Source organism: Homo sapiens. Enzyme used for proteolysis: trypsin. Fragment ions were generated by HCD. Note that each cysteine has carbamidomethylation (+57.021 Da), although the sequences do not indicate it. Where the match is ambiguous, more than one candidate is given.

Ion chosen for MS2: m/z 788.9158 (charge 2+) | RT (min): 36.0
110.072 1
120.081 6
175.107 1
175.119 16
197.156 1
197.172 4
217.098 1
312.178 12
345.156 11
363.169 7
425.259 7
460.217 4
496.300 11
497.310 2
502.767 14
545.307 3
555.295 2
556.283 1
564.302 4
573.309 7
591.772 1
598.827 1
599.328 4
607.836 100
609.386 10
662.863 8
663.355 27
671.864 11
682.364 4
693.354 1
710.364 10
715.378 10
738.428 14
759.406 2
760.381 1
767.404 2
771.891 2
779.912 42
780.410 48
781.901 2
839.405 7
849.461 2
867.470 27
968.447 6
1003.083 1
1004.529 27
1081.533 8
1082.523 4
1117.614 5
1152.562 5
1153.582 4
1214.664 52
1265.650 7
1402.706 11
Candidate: FSQPLHEEIALHR
Conf.: secure
Competing matches: -
Modified residues: none
Elemental formula: C71H109N21O20
Monoisotopic mass: 1575.8158 Da
Share of listed intensity explained: 95%
Cleavages seen: 12 of 12
From protein: Mitogen-activated protein kinase kinase kinase 6 (MAP3K6, O95382)
Protein's organism: Homo sapiens
Residues the ladder does not order: none
Ions assigned: y1 175.12; y2 312.18; y3 425.26; y4 496.30; y5 609.39; y6 738.43; y7 867.47; y8 1004.53; y8++ 502.77; y9 1117.61; y10 1214.66; y10++ 607.84; y11++ 671.86; y12++ 715.38; b3 363.17; b4 460.22; b5 573.31; b6 710.36; b7 839.41; b8 968.45; b9 1081.53; b10 1152.56; b11 1265.65; b12 1402.71; y7-H2O 849.46; y10-H2O++ 598.83; y10-NH3++ 599.33; y11-H2O++ 662.86; y11-NH3++ 663.36; b2-H2O 217.10; b3-H2O 345.16; b5-H2O 555.30; b5-NH3 556.28; b12-NH3++ 693.35; a5 545.31; a6 682.36; precursor-H2O++ 779.91; precursor-NH3++ 780.41; H immonium 110.07; F immonium 120.08